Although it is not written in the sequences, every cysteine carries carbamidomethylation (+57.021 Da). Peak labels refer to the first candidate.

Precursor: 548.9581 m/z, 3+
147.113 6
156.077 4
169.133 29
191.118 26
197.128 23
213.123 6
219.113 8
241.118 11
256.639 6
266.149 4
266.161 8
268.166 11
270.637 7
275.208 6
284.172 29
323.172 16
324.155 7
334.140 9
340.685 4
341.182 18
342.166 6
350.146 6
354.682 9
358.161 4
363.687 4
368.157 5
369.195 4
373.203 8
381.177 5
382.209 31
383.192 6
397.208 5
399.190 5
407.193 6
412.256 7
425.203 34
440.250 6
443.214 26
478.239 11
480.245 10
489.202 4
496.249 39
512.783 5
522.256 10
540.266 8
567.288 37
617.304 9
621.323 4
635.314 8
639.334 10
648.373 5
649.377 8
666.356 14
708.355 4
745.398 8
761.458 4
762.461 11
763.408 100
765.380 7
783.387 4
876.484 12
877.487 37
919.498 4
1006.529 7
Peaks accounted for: 147.113 = y1 | 284.172 = y2 | 496.249 = y4 | 567.288 = y5 | 666.356 = y6 | 763.408 = y7 | 382.209 = y7 2+ | 919.498 = y9 | 1006.529 = y10 | 241.118 = b2 | 342.166 = b3 | 443.214 = b4 | 540.266 = b5 | 639.334 = b6 | 783.387 = b8 | 266.161 = y2-H2O | 478.239 = y4-H2O | 745.398 = y7-H2O | 373.203 = y7-H2O 2+ | 324.155 = b3-H2O | 425.203 = b4-H2O | 522.256 = b5-H2O | 621.323 = b6-H2O | 708.355 = b7-H2O | 765.380 = b8-H2O | 213.123 = a2 | 169.133 = PV-CO internal | 197.128 = PV internal | 268.166 = PVA internal | 341.182 = PVSG internal | 350.146 = PDH internal | 383.192 = VAPD internal | 440.250 = PVSGV internal | 480.245 = PVAPD internal | 617.304 = PVAPDH internal
Peptide matches:
* [Delta:H(2)C(2)]-VDTTPVSGVPVAPDHK (0.90)
Modified residues: an acetaldehyde adduct on the N-terminus | Theoretical neutral mass: 1643.8519 Da | Share of listed intensity explained: 70% | Bond coverage: 13 of 15 | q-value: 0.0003 | Protein match: YD repeat protein (Fjoh_0606, A5FMC0) | Location: 2201-2216 | Taxon: Flavobacterium johnsoniae | Observed mass: 1643.852 Da | Residues whose order the peaks leave open: V1-D2, P13-D14

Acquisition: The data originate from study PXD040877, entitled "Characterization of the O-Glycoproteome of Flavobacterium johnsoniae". Sampled organism(s): Flavobacterium johnsoniae UW101. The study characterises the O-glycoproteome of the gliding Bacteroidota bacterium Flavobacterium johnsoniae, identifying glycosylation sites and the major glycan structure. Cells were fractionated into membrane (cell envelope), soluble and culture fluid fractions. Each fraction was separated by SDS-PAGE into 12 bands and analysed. The peptides come from proteins digested with trypsin. MS used: Orbitrap Fusion Lumos.